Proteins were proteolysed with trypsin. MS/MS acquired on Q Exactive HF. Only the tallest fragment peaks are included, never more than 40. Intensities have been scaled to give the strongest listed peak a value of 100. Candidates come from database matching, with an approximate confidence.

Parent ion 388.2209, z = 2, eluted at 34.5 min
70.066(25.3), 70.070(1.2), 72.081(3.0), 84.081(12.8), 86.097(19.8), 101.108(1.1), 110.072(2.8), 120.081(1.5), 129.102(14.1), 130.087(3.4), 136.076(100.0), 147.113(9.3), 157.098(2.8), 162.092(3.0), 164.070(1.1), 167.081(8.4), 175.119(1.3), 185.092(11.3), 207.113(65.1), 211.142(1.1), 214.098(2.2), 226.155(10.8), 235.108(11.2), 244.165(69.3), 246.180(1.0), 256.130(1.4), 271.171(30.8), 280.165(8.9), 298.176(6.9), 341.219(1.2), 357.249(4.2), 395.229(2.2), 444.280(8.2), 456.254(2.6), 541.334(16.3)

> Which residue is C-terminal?
The residue is lysine (K).

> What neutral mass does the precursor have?
The neutral mass is 774.427 Da, from (m/z − 1.00728) × 2.

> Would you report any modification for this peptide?
No, there is none to report.

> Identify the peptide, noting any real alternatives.
YAPSIPK
Chance of being right: 0.99

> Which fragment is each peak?
70.07 [imm P] | 84.08 [imm K-NH3] | 86.10 [imm L/I] | 101.11 [imm K] | 129.10 [y1-H2O+] | 130.09 [y1-NH3+] | 136.08 [imm Y] | 147.11 [y1+] | 157.10 [internal PS-CO] | 167.08 [internal PS-H2O] | 185.09 [internal PS] | 207.11 [a2+] | 211.14 [internal IP] | 226.16 [y2-H2O+] | 235.11 [b2+] | 244.17 [y2+] | 256.13 [internal APS] | 271.17 [y5++] | 298.18 [y6-NH3++] | 357.25 [y3+] | 395.23 [internal PSIP] | 444.28 [y4+] | 541.33 [y5+]